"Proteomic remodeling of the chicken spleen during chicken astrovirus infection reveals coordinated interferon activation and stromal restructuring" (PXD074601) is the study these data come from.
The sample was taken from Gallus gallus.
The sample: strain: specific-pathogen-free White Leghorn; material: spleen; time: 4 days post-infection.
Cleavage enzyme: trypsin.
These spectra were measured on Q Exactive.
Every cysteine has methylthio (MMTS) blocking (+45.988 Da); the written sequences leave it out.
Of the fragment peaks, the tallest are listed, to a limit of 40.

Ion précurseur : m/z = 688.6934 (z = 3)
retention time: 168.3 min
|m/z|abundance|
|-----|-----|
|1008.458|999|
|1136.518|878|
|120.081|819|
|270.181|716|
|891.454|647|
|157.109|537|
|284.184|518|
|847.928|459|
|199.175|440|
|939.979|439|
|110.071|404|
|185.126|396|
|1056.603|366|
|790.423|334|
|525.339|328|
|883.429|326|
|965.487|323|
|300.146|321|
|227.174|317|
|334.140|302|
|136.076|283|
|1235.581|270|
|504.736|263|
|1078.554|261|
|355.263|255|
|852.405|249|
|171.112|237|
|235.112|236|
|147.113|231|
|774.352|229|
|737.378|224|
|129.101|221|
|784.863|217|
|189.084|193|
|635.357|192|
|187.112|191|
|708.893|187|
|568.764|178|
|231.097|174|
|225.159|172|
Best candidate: VGLLLADFVGAPHFMDSFK
P(correct): 90%
Alternative assignments: none
Molecular formula: C98H146N22O25S | Calculated mass: 2063.0550 Da | Intensity explained: 49% | Cleavages seen: 7 of 18 | Observed mass: 2063.058 Da
Marked peaks:
y1	147.113
y6	774.352
y8	1008.458
y8^2	504.736
y10	1136.518
y10^2	568.764
y11	1235.581
y14^2	784.863
b3	270.181
b11	1056.603
a2	129.101
internal-GL	171.112
internal-LA	185.126
internal-LL	227.174
internal-ADF	334.140
imm H	110.071
imm F	120.081